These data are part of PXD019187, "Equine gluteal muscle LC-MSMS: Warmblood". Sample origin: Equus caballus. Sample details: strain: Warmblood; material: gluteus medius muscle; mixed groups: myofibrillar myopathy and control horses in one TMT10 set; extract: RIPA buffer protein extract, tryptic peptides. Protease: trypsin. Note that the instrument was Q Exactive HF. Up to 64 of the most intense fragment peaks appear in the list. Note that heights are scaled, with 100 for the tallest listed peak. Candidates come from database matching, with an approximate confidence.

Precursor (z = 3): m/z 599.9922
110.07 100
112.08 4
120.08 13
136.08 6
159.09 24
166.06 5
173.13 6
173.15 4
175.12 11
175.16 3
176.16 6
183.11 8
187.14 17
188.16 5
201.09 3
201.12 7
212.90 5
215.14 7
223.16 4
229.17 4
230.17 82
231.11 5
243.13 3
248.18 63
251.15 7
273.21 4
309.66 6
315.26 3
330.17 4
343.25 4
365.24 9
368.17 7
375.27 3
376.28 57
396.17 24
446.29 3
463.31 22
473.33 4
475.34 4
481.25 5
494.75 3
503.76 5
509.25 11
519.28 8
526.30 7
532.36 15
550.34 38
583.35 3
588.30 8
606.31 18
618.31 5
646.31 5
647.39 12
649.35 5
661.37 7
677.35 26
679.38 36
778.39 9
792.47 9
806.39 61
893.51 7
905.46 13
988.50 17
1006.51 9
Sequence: [TMT6plex]-TGMSAEVTIESSK[TMT6plex] [secure, 99%]
Modifications: a TMT 6/10/11-plex tag on the N-terminus and a TMT 6/10/11-plex tag on K13 | Monoisotopic mass: 1796.9596 Da | Intensity explained: 48% | Source protein: Alpha-2-macroglobulin (A2M, F6RI47) | Neutral mass: 1796.955 Da | Order taken from the database: T1-M3
Assignments: whole tag at 230.17; y1 at 376.28; y2 at 463.31; b3 at 519.28; y3 at 550.34; b4-H2O at 588.30; b4 at 606.31; a5 at 649.35; y4-H2O at 661.37; b5 at 677.35; y4 at 679.38; a6 at 778.39; y5 at 792.47; b6 at 806.39; y6 at 893.51; b7 at 905.46; b8-H2O at 988.50; b8 at 1006.51